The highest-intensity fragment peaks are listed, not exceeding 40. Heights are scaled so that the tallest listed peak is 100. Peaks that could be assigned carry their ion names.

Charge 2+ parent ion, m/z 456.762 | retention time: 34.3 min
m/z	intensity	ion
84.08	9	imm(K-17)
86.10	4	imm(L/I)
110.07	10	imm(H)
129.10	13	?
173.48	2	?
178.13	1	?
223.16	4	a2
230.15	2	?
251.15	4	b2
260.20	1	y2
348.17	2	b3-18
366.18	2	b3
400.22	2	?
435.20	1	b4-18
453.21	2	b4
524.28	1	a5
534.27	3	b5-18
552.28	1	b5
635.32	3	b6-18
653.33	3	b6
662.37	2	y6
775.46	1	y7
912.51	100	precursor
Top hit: HLDSVTKI - 99%
Formula: C40H69N11O13; Calculated mass: 911.5076 Da; Bond coverage: 6 of 7; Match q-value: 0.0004; Taxon: Homo sapiens

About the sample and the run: Sample origin: Homo sapiens. Recorded for this sample: run type: fraction series; strain: SK-N-MC expressing HLA-A*02:01; material: cells; health: Ewing sarcoma; treatment: untreated; extract: HLA class I peptides (bb7.2 immunoprecipitation); fraction: 5. These are peptides measured without any protease digest. Instrument | Orbitrap Fusion.